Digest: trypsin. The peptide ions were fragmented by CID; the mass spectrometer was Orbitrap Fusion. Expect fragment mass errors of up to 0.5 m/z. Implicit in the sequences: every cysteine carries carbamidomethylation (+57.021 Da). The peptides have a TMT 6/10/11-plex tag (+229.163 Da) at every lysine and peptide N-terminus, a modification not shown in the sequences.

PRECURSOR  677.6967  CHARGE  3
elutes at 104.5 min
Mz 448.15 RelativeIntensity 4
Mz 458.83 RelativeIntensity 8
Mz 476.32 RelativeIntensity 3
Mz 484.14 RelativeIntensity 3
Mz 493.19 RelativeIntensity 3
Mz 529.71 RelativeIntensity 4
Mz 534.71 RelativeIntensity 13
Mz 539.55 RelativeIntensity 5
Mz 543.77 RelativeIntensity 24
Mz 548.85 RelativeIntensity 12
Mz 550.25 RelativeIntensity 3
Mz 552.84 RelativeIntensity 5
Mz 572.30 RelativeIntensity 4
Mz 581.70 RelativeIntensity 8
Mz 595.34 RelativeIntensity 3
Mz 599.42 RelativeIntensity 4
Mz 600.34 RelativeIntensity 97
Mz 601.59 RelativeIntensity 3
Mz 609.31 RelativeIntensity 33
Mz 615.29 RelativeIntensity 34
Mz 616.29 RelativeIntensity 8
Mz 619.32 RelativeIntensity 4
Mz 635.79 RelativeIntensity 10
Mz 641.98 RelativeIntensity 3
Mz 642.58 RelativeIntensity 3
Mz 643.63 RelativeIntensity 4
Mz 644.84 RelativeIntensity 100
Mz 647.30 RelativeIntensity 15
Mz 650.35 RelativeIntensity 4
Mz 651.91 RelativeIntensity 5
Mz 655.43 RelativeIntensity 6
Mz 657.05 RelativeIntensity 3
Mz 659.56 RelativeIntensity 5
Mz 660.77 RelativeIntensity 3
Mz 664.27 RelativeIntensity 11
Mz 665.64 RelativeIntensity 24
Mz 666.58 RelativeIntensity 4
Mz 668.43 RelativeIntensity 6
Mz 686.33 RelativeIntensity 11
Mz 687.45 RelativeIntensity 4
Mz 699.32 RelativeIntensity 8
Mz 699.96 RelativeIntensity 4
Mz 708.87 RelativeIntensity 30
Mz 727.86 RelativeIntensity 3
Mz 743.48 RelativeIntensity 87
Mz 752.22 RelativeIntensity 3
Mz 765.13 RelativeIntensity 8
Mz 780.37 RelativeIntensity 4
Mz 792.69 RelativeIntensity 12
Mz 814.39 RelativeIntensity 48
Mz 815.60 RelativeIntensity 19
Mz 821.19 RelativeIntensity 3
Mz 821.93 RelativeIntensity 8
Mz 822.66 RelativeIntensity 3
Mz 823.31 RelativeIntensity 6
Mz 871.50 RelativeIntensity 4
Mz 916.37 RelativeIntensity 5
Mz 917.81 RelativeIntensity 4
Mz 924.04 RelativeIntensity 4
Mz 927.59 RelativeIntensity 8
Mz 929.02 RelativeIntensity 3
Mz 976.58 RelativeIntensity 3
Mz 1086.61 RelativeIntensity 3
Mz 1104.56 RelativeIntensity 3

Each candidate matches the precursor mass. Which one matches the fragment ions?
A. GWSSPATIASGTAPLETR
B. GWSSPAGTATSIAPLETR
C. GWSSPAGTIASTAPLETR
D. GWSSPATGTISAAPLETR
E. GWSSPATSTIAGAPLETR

Option: E; peptide: GWSSPATSTIAGAPLETR.

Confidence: 0.99
Peak identities: 644.84 (b11^2+ or y13^2+), 743.48 (y7), 814.39 (y8), 615.29 (y5), 609.31 (b10^2+ or y12^2+), 708.87 (b13^2+), 543.77 (b9-18^2+), 647.30 (b4), 664.27 (b12-18^2+), 686.33 (y6), 927.59 (y9), 616.29 (y5 iso1), 916.37 (b7), 687.45 (y6 iso1), 1104.56 (b9)